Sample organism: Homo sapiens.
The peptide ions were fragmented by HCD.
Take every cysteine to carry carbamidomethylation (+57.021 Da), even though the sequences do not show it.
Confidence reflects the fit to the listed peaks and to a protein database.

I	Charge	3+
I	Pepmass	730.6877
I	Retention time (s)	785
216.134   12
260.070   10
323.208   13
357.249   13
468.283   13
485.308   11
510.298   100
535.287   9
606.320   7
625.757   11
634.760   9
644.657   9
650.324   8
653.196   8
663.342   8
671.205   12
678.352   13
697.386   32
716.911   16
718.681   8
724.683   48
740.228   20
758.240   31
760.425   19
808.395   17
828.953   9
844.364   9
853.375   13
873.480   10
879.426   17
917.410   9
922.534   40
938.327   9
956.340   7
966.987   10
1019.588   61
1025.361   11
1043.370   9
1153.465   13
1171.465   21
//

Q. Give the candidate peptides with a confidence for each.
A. EEDCHSPTSKPPKPDQPLK - almost certain, 99%

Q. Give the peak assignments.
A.
ion	m/z
y3	357.25
y4	485.31
y6	697.39
y8	922.53
y9	1019.59
y9 2+	510.30
y13 2+	716.91
y14 2+	760.43
y15 2+	828.95
y16 3+	606.32
y17 3+	644.66
b5	671.21
b6	758.24
b8	956.34
b9	1043.37
b10	1171.47
b11 2+	634.76
b15 2+	853.38
b16 2+	917.41
y4-NH3	468.28
b5-H2O	653.20
b6-H2O	740.23
b8-H2O	938.33
b9-H2O	1025.36
b10-H2O	1153.47
b11-H2O 2+	625.76
b15-H2O 2+	844.36
parent-H2O 3+	724.68
int. SK	216.13
int. KPP	323.21
int. PPKPD	535.29
int. PPKPDQ	663.34